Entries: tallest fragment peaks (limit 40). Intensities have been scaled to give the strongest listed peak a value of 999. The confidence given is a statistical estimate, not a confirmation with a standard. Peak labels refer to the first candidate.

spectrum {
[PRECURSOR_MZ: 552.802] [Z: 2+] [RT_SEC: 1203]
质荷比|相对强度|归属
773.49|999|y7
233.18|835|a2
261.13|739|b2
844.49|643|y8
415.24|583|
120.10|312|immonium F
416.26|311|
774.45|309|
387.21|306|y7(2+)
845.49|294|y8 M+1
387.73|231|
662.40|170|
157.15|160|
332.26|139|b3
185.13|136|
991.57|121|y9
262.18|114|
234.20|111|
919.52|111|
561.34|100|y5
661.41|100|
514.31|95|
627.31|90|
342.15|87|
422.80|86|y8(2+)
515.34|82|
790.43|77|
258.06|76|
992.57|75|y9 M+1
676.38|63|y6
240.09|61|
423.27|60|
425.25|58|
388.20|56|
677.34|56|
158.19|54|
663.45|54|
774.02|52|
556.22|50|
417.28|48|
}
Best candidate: LFAPDETIAK
Match confidence: 0.99
Chemical formula: C51H81N11O16 | Calculated monoisotopic mass: 1103.5863 Da | Bond coverage: 5 of 9 | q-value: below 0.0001 | Protein match: Uncharacterized protein (Nmar_1546, A9A4Y8) | Protein positions: 66-75 | Species: Nitrosopumilus maritimus

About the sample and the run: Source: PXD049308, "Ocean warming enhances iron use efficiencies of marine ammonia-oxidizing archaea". The sample is from Nitrosopumilus maritimus SCM1. Conditions of this sample: strain: SCM1; material: whole cells; medium: trace metal clean medium with 1 mM ammonia. Protein digestion was performed with trypsin. MS/MS acquired on Orbitrap Fusion. Expect fragment mass errors of up to 0.5 m/z.